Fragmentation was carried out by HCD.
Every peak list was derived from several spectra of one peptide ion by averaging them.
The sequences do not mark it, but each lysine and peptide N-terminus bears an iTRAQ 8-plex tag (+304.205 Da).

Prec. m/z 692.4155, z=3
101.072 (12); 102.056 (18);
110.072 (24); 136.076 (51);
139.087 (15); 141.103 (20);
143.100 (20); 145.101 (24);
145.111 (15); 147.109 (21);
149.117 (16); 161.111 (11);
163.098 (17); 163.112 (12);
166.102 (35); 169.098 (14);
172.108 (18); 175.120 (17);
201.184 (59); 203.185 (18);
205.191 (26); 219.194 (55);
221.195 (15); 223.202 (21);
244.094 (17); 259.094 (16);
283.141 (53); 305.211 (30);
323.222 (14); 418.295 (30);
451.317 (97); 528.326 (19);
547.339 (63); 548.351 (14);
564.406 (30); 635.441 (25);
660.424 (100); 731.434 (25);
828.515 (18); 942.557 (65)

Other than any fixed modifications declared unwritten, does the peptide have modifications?
None.

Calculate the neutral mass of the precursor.
The calculation (m/z − 1.00728) × 3 returns 2074.225 Da.

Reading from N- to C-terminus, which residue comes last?
K (lysine).

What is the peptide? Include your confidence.
IEIPANIAANEALK [99%]

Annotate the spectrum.
102.056 [imm. E]; 283.141 [PAN internal]; 305.211 [whole tag]; 418.295 [b1]; 451.317 [y1]; 547.339 [b2]; 548.351 [b2 iso1]; 564.406 [y2]; 635.441 [y3]; 660.424 [b3]; 828.515 [b5]; 942.557 [b6]

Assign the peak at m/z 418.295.
The ion b1 accounts for m/z 418.295: the first residue (I), charge 1+.

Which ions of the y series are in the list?
y1, y2 and y3.

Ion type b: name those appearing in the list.
b1, b2, b3, b5 and b6.

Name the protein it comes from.
Inner membrane transport protein YajR (yajR, P77726), residues 399 to 412.